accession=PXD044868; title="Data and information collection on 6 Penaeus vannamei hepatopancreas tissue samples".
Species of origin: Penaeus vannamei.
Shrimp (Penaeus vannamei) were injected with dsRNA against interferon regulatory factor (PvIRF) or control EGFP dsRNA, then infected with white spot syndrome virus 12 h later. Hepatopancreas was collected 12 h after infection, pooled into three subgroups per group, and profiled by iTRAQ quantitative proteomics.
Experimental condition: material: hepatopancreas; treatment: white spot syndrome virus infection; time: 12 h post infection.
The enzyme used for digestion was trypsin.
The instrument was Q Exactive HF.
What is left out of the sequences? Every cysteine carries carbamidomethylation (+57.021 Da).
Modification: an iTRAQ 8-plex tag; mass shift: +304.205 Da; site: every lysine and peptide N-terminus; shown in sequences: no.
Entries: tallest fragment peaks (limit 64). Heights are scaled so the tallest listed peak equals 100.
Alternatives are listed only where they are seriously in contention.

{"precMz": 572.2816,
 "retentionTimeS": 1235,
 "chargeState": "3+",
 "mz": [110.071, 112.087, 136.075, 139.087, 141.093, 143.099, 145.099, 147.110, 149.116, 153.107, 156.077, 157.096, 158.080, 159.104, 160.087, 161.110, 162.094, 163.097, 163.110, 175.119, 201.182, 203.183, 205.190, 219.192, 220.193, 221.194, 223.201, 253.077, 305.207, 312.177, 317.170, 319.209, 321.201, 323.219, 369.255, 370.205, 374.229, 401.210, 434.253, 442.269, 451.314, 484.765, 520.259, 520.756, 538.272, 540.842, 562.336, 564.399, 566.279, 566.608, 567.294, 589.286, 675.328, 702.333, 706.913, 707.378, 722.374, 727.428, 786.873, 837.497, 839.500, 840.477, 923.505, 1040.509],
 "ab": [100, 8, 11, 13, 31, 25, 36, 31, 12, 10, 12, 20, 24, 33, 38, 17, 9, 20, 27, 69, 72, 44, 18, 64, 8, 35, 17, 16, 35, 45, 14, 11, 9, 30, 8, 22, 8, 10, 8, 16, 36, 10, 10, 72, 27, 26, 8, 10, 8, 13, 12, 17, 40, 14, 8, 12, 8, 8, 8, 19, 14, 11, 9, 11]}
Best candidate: YRDWDHPEHR (confidence 95%)
PTMs: only the fixed ones | Precursor mass error: -2.8 ppm | Explained intensity: 33% | Cleavages seen: 5 of 9 | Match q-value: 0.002 | Organism: Penaeus vannamei | Observed mass: 1713.823 Da | Termini: one end was not made by the enzyme
Matched peaks:
mz,ion
110.071,H immonium
112.087,R-NH3 immonium
136.075,Y immonium
175.119,y1+
312.177,y2+
370.205,b3++
520.259,y4-H2O+
520.756,b5++
538.272,y4+
566.279,p-H2O+++
566.608,p-NH3+++
589.286,b6++
675.328,y5+
702.333,b8++
722.374,b3-NH3+
1040.509,b5+